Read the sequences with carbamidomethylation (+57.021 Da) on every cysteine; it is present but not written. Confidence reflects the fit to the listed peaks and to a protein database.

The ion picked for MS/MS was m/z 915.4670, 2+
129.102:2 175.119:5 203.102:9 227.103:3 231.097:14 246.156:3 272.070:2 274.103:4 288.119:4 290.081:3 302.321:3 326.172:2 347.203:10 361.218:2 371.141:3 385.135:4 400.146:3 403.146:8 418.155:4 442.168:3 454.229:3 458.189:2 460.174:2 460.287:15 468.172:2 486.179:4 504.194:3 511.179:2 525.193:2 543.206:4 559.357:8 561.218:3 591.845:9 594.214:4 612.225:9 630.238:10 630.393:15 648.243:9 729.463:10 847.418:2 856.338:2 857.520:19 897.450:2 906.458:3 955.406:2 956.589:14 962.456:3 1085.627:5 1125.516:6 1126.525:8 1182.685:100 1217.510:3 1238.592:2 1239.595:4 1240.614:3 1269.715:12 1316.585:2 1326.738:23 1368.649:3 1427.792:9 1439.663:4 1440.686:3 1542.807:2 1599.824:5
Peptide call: TEGDTGSPEVQVAVLTAR
How sure: 0.99
Elemental formula: C76H128N22O30; Intensity explained: 79%; Bonds covered: 16 of 17; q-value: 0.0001; Observed mass: 1828.919 Da
Marked peaks:
* 175.12 = y1
* 203.10 = a2
* 227.10 = internal PE
* 231.10 = b2
* 246.16 = y2
* 274.10 = internal GDT
* 288.12 = b3
* 326.17 = internal PEV
* 347.20 = y3
* 385.14 = b4-H2O
* 403.15 = b4
* 454.23 = internal PEVQ
* 460.29 = y4
* 486.18 = b5-H2O
* 504.19 = b5
* 543.21 = b6-H2O
* 559.36 = y5
* 561.22 = b6
* 591.85 = y11 2+
* 630.24 = b7-H2O
* 630.39 = y6
* 648.24 = b7
* 729.46 = y7
* 856.34 = b9-H2O
* 857.52 = y8
* 906.46 = parent-H2O 2+
* 955.41 = b10-H2O
* 956.59 = y9
* 1085.63 = y10
* 1182.69 = y11
* 1269.72 = y12
* 1326.74 = y13
* 1427.79 = y14
* 1542.81 = y15
* 1599.82 = y16

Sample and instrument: The proteins had been digested by trypsin.